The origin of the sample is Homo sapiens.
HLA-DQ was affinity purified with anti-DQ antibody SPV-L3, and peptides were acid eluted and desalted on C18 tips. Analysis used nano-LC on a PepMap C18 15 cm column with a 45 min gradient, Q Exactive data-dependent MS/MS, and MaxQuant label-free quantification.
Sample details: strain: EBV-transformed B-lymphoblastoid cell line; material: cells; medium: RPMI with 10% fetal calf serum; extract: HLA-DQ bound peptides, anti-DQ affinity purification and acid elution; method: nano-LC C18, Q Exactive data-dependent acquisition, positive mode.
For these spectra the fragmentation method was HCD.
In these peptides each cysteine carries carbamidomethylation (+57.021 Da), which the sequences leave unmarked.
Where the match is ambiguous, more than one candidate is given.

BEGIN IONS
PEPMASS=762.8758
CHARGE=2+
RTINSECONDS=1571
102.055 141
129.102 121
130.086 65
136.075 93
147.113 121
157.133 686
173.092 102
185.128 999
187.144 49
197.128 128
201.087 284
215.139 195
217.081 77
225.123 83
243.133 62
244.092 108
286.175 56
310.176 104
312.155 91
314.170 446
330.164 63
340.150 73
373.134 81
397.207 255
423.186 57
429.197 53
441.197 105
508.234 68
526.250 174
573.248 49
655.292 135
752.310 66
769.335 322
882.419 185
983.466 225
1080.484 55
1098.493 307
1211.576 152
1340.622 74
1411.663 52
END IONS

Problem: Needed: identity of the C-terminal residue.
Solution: K (lysine).

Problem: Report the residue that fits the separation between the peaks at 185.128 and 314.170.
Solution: Difference 129.042, in line with glutamate (E) (residue mass 129.043).

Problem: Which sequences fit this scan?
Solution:
1) IAELDTLNEESYK (confident, 99%)

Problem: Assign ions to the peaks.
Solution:
- y1, 147.113
- y2, 310.176
- y3, 397.207
- y4, 526.250
- y5, 655.292
- y6, 769.335
- y7, 882.419
- y8, 983.466
- y9, 1098.493
- y10, 1211.576
- y11, 1340.622
- y12, 1411.663
- b2, 185.128
- b3, 314.170
- y1-H2O, 129.102
- y1-NH3, 130.086
- y4-H2O, 508.234
- y6-NH3, 752.310
- y9-H2O, 1080.484
- a2, 157.133
- a3, 286.175
- internal AE-CO, 173.092
- internal TL-CO, 187.144
- internal TL-H2O, 197.128
- internal AE, 201.087
- internal TL, 215.139
- internal DT, 217.081
- internal EL-H2O, 225.123
- internal EL, 243.133
- internal NE, 244.092
- internal LDT-H2O, 312.155
- internal LDT, 330.164
- internal NEE, 373.134
- internal AELD, 429.197
- imm E, 102.055
- imm Y, 136.075

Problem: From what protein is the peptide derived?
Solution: 14-3-3 protein beta/alpha (YWHAB, P31946), residues 202 to 214.

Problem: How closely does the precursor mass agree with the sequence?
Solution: m/z (calc) = 762.8750; error = +1.0 ppm.

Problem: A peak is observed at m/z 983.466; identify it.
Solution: The peak at m/z 983.466 is assigned to y8, which represents the last 8 residues (TLNEESYK), charge 1+.